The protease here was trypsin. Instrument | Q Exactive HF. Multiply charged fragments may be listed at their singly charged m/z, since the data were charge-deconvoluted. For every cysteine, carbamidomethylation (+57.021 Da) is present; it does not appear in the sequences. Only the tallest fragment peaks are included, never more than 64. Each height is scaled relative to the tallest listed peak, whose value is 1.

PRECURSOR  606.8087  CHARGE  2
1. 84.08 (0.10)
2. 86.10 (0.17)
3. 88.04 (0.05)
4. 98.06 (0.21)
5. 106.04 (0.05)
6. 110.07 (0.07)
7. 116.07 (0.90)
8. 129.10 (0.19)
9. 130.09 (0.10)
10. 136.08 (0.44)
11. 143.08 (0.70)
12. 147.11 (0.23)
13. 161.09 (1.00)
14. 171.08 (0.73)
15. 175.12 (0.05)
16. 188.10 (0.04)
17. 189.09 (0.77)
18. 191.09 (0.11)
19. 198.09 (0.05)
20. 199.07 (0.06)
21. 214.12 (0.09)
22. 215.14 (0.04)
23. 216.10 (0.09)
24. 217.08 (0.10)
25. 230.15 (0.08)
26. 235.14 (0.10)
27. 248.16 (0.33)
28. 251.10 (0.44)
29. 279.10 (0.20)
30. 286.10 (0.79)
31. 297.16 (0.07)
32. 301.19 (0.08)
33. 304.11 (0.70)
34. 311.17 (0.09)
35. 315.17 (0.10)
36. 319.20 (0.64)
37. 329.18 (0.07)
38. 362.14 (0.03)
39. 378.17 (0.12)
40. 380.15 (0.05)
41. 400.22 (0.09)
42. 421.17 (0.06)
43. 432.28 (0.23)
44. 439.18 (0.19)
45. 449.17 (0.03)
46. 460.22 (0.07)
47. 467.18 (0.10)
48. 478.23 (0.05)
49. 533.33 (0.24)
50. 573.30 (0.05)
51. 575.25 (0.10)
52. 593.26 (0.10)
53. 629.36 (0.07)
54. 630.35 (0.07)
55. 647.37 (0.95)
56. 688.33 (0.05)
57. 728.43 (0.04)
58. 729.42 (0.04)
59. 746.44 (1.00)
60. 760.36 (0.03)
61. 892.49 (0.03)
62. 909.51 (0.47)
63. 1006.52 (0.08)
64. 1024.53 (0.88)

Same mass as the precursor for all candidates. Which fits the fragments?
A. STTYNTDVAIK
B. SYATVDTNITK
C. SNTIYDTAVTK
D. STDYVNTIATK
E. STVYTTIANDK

Answer: D

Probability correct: 99%
Peak annotations:
84.08 → Imm-K-NH3
86.10 → Imm-L/I
88.04 → Imm-D
129.10 → y1-H2O+
130.09 → y1-NH3+
136.08 → Imm-Y
147.11 → y1+
161.09 → a2+
171.08 → b2-H2O+
188.10 → NT-CO internal
189.09 → b2+
198.09 → NT-H2O internal
199.07 → TD-H2O internal
214.12 → VN internal
215.14 → TI internal
216.10 → NT internal
217.08 → TD internal
230.15 → y2-H2O+
248.16 → y2+
251.10 → DY-CO internal
279.10 → DY internal
286.10 → b3-H2O+
297.16 → VNT-H2O internal
301.19 → y3-H2O+
304.11 → b3+
311.17 → NTI-H2O internal
315.17 → VNT internal
319.20 → y3+
329.18 → NTI internal
362.14 → TDY-H2O internal
378.17 → DYV internal
380.15 → TDY internal
400.22 → NTIA internal
432.28 → y4+
439.18 → a4+
449.17 → b4-H2O+
467.18 → b4+
478.23 → YVNT internal
533.33 → y5+
629.36 → y6-H2O+
630.35 → y6-NH3+
647.37 → y6+
728.43 → y7-H2O+
729.42 → y7-NH3+
746.44 → y7+
892.49 → y8-NH3+
909.51 → y8+
1006.52 → y9-H2O+
1024.53 → y9+